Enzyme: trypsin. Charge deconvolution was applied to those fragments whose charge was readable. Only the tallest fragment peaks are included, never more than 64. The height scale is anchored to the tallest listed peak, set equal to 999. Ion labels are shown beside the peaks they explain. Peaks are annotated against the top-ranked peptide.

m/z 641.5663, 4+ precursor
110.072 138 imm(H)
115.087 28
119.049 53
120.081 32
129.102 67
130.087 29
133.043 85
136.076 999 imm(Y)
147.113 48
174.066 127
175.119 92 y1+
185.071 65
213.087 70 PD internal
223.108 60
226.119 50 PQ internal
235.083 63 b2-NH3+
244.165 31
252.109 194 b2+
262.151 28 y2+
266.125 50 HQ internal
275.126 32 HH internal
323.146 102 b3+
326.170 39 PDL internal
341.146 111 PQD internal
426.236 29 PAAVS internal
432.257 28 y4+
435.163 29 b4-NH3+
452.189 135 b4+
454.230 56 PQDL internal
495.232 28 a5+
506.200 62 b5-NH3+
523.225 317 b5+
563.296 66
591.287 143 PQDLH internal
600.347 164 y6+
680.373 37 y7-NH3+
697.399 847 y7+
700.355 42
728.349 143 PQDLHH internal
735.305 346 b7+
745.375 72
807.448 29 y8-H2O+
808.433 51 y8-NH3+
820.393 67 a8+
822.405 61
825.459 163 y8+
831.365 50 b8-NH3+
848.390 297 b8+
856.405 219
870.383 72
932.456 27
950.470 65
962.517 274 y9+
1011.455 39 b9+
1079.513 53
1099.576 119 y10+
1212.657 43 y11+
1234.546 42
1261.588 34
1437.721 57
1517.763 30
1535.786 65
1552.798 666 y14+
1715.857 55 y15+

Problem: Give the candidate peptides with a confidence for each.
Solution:
1. NHAEAPDLYPQDLHHQPPAAVSR (prob. 99%)

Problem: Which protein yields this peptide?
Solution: Protein daughterless isoform X1 (LOC118279742, A0A9R0DIM9, Spodoptera frugiperda), residues 384 to 406.

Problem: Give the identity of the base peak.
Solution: Identity of m/z 136.076: imm(Y) - the immonium ion of tyrosine.

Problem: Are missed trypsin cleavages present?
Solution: None present.